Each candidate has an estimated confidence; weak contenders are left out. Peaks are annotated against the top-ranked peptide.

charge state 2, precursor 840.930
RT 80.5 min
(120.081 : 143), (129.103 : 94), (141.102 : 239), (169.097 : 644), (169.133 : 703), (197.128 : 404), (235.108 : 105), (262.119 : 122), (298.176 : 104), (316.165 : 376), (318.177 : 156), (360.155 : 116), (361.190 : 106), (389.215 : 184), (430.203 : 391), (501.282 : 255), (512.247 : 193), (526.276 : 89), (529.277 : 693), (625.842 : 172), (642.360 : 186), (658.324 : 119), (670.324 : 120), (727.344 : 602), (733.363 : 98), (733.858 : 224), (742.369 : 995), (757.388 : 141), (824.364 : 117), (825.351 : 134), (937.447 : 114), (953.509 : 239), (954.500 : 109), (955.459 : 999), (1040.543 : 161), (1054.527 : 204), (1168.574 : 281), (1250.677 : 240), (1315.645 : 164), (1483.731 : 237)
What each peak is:
316.165,y2-NH3
1250.677,y11
953.509,y8
625.842,y11^2
1040.543,y9
120.081,immonium F
360.155,b3
235.108,a2
129.103,y1-H2O
Possible peptides:
  DFPAPLSPESPLPWK: 90%
Modified residues: none; Chemical formula: C81H117N17O22; Backbone bonds with an ion: 4 of 14; From protein: Protein phosphatase 1F (PPM1F, E1BF95); Neutral mass: 1679.845 Da; Residues the ladder does not order: D1-P3, P5-L6, P8-K15

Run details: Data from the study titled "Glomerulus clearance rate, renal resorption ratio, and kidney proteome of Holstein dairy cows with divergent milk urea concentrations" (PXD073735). Sample from Bos taurus. Sample conditions: strain: German Holstein; material: kidney cortex and medulla; medium: total mixed ration, 15% crude protein. For digestion, trypsin was used. The data come from Q Exactive HF.